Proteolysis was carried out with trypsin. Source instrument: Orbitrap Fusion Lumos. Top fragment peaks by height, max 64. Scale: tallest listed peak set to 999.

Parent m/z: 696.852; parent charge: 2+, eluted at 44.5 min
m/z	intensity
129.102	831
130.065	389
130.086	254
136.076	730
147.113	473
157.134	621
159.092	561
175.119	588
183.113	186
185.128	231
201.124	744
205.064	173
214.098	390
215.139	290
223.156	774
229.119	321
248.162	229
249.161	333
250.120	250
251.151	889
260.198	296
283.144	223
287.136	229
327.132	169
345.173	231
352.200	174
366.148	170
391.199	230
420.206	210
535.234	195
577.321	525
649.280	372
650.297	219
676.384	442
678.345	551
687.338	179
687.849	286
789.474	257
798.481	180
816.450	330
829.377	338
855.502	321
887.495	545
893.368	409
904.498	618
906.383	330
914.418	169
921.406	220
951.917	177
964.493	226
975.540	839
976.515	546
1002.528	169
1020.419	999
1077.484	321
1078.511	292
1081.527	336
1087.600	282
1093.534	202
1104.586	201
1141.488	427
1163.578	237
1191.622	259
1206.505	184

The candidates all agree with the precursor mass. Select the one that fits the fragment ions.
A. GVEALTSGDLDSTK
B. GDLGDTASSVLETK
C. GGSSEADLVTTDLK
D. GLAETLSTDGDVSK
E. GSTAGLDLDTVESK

C; GGSSEADLVTTDLK. Ion types: b and y; matched: 2 for A, 3 for B, 9 for C, 1 for D and 1 for E.

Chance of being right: 0.99
Fragment matches: 147.11 -> y1; 260.20 -> y2; 577.32 -> y5; 676.38 -> y6; 789.47 -> y7; 904.50 -> y8; 975.54 -> y9; 1104.59 -> y10; 1191.62 -> y11; 129.10 -> y1-H2O; 130.09 -> y1-NH3; 687.85 -> precursor-H2O²⁺